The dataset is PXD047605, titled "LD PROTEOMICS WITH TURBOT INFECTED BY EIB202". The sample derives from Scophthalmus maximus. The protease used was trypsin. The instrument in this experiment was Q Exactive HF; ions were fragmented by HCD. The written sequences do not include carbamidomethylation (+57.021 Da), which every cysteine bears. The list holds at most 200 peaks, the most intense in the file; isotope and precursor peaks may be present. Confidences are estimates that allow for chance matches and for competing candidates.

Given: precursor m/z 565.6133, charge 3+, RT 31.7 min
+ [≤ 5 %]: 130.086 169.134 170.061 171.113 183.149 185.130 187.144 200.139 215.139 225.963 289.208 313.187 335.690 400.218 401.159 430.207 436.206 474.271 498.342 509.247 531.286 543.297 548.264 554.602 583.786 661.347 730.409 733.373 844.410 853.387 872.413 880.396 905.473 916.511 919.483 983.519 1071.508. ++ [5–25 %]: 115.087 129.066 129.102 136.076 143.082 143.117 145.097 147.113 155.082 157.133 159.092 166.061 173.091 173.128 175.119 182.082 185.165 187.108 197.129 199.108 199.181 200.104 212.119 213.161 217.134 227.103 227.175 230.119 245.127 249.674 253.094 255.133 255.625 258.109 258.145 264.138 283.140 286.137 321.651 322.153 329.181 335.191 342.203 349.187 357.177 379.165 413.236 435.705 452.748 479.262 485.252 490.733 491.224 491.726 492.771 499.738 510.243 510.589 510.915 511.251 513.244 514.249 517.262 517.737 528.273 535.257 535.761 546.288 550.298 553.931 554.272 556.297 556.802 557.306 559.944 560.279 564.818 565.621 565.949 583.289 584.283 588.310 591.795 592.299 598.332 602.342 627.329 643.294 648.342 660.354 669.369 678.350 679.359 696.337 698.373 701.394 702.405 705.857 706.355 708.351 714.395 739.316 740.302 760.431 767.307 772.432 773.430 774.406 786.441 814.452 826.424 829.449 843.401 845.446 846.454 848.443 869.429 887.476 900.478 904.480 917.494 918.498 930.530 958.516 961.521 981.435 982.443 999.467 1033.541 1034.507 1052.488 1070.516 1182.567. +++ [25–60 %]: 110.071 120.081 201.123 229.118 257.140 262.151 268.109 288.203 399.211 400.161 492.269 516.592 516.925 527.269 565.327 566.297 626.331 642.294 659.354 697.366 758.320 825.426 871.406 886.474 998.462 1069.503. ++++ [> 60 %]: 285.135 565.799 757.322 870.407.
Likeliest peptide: FHDLLAQLDDQHSR - almost certain, 99%
Elemental formula: C73H111N23O24
Calculated mass: 1693.8172 Da
Error: +0.5 ppm
Explained intensity: 53%
Backbone bonds with an ion: 13 of 13
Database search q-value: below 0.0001
Precursor neutral mass: 1693.818 Da
Residues whose order the peaks leave open: none
Peaks accounted for: [(110.071, "Imm-H"), (120.081, "Imm-F"), (157.133, "internal-LA-CO"), (175.119, "y1"), (185.130, "internal-LA"), (199.181, "internal-LL-CO"), (200.104, "internal-AQ"), (201.123, "internal-DL-CO"), (227.175, "internal-LL"), (229.118, "internal-DL"), (230.119, "internal-DL iso1"), (245.127, "y2-NH3"), (253.094, "internal-HD"), (255.133, "y4-H2O++"), (255.625, "y4-NH3++"), (257.140, "a2"), (258.145, "a2 iso1"), (262.151, "y2"), (264.138, "y4++"), (285.135, "b2"), (286.137, "b2 iso1"), (313.187, "internal-LAQ"), (321.651, "y5++"), (322.153, "y5++ iso1"), (342.203, "internal-DLL"), (349.187, "b6++"), (357.177, "internal-QLD"), (379.165, "y6++"), (399.211, "y3"), (400.161, "b3"), (400.218, "y3 iso1"), (435.705, "y7++"), (436.206, "y7++ iso1"), (479.262, "internal-HDLL"), (485.252, "a4"), (490.733, "y8-H2O++"), (491.224, "y8-NH3++"), (491.726, "y8-NH3++ iso1"), (499.738, "y8++"), (510.243, "y4-NH3"), (513.244, "b4"), (514.249, "b4 iso1"), (516.592, "y13+++"), (516.925, "y13+++ iso1"), (517.262, "y13+++ iso2"), (527.269, "y4"), (528.273, "y4 iso1"), (535.257, "y9++"), (535.761, "y9++ iso1"), (559.944, "prec-NH3+++"), (560.279, "prec-NH3+++ iso1"), (583.289, "y10-NH3++"), (583.786, "y10-NH3++ iso1"), (591.795, "y10++"), (592.299, "y10++ iso1"), (598.332, "a5"), (626.331, "b5"), (627.329, "b5 iso1"), (642.294, "y5"), (643.294, "y5 iso1"), (648.342, "y11++"), (669.369, "a6"), (697.366, "b6"), (698.373, "b6 iso1"), (705.857, "y12++"), (706.355, "y12++ iso1"), (739.316, "y6-H2O"), (740.302, "y6-NH3"), (757.322, "y6"), (758.320, "y6 iso1"), (825.426, "b7"), (826.424, "b7 iso1"), (853.387, "y7-NH3"), (870.407, "y7"), (871.406, "y7 iso1"), (872.413, "y7 iso2"), (981.435, "y8-NH3"), (982.443, "y8-NH3 iso1"), (998.462, "y8"), (999.467, "y8 iso1"), (1052.488, "y9-NH3"), (1069.503, "y9")]
Probably mixed in: FPGQLNADLR/2 at m/z 565.80, with y2 288.203, b4 430.207, y4 474.271, y5 588.310, y6 701.394, y7 829.449, b8 843.401, y8 886.474